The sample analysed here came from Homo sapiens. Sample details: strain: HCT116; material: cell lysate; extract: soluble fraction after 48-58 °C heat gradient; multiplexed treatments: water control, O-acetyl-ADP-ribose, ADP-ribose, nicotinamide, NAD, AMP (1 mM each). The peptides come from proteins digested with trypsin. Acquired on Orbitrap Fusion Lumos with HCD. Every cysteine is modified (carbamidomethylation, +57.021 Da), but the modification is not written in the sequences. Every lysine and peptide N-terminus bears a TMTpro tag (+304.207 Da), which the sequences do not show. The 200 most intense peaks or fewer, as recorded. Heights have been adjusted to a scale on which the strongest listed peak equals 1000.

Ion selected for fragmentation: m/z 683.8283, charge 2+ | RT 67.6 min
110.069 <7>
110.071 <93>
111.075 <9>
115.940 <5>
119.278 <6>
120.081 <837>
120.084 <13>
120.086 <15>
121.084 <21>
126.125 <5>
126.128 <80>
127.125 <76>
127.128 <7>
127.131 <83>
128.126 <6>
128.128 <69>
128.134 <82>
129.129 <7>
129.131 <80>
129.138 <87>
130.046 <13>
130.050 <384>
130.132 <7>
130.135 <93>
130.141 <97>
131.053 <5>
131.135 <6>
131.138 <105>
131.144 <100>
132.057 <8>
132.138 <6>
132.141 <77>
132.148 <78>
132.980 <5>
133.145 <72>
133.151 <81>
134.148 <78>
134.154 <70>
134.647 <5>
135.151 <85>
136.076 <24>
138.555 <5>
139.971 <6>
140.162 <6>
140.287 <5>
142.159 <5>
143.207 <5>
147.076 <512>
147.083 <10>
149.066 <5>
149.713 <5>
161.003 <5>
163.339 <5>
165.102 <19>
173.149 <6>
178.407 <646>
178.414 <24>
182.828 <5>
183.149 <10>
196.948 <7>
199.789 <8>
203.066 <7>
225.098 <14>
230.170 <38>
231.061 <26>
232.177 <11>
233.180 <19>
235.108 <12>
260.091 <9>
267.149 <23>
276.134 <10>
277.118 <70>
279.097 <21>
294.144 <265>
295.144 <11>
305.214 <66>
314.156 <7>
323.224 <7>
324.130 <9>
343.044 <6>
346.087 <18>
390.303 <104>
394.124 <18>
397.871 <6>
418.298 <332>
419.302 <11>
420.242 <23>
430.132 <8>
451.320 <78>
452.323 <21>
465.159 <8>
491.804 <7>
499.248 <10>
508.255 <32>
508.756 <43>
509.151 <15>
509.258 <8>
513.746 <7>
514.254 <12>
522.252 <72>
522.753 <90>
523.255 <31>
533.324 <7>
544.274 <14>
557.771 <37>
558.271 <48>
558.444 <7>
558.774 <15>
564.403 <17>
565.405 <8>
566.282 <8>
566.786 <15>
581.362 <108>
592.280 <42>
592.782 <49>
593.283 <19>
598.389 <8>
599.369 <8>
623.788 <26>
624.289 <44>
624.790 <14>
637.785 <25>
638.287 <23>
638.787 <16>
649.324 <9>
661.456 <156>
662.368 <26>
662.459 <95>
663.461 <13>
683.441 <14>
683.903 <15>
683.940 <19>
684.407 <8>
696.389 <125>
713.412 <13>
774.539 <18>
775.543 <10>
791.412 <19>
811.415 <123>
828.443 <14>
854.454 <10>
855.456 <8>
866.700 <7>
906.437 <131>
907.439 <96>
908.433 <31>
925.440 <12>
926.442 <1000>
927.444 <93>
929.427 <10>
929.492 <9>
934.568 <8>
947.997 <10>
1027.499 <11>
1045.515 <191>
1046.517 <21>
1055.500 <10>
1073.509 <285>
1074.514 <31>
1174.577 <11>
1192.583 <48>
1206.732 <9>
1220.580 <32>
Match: IYDDDFFQ (almost certain)
Formula: C58[13C]7H88N10[15N]2O20; Precursor mass error: +0.5 ppm; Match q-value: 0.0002; Protein: Ubiquitin-like modifier-activating enzyme 1 (UBA1, P22314); Termini: one end was not made by the enzyme; Order not shown by the fragments: none
Peak annotations:
ion	m/z
y1	147.08
y2	294.14
b1	418.30
b2	581.36
b3	696.39
b4	811.42
b5	926.44
b6	1073.51
b7	1220.58
y2-H2O	276.13
y2-NH3	277.12
b6-H2O	1055.50
a1	390.30
a6	1045.52
a7	1192.58
int. DD-CO	203.07
int. DD	231.06
int. FF-CO	267.15
int. YD	279.10
int. FF	295.14
int. DDD	346.09
int. YDD	394.12
int. YDDD	509.15
imm F	120.08
imm Y	136.08
cleaved tag	305.21
reporter ion	126.13
reporter ion	126.13
reporter ion	127.13
reporter ion	127.13
reporter ion	127.13
reporter ion	128.13
reporter ion	128.13
reporter ion	128.13
reporter ion	129.13
reporter ion	129.13
reporter ion	129.14
reporter ion	130.13
reporter ion	130.14
reporter ion	130.14
reporter ion	131.14
reporter ion	131.14
reporter ion	131.14
reporter ion	132.14
reporter ion	132.14
reporter ion	132.15
reporter ion	133.15
reporter ion	133.15
reporter ion	134.15
reporter ion	134.15
reporter ion	135.15
imm F isotope	121.08
b1 isotope	419.30
b5 isotope	927.44
a6 isotope	1046.52
b6 isotope	1074.51